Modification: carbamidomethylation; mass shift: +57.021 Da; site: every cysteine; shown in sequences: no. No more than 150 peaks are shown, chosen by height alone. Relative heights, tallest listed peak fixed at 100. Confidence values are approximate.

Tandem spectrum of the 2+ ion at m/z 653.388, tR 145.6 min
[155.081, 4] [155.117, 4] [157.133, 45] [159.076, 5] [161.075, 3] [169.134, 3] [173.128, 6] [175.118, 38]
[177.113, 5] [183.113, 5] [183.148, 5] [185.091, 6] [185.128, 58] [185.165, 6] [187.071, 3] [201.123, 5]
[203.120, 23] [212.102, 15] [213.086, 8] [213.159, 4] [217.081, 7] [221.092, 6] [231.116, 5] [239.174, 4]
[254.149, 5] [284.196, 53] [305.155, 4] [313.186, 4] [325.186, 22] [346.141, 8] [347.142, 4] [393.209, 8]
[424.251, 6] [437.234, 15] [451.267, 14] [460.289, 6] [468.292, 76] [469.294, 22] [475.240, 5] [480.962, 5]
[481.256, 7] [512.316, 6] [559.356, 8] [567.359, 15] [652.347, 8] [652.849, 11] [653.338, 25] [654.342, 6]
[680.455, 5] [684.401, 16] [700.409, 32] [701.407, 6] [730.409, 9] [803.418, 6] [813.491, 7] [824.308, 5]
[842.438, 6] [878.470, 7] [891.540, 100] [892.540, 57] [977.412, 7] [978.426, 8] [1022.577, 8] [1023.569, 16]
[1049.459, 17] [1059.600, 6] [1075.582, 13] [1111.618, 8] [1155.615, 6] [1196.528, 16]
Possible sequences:
#1 AIVMPNLVPPVR: 99%
Modifications: none
Formula: C60H104N16O14S
Monoisotopic mass: 1304.7639 Da
Backbone bonds with an ion: 6 of 11
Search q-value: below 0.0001
Protein: Dihydroorotase (pyrC, P72170)
Protein positions: 37-48
Fragment assignments: 157.133 (a_2) | 175.118 (y_1) | 185.128 (b_2) | 185.165 (internal IV-28) | 203.120 (internal VM-28) | 212.102 (internal PN) | 213.159 (internal IV) | 231.116 (internal VM) | 284.196 (b_3) | 325.186 (internal PNL) | 424.251 (internal PNLV) | 451.267 (y_4-17) | 468.292 (y_4) | 469.294 (y_4 isotope) | 567.359 (y_5) | 891.540 (y_8) | 892.540 (y_8 isotope) | 1022.577 (y_9)

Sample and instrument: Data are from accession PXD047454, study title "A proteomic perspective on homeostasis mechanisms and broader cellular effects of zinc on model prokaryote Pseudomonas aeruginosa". Sample from Pseudomonas aeruginosa PAO1. Recorded for this sample: material: cells; medium: M9 minimal medium; time: 16 h (mid-log phase). The peptides come from proteins digested with trypsin. Instrument = Q Exactive.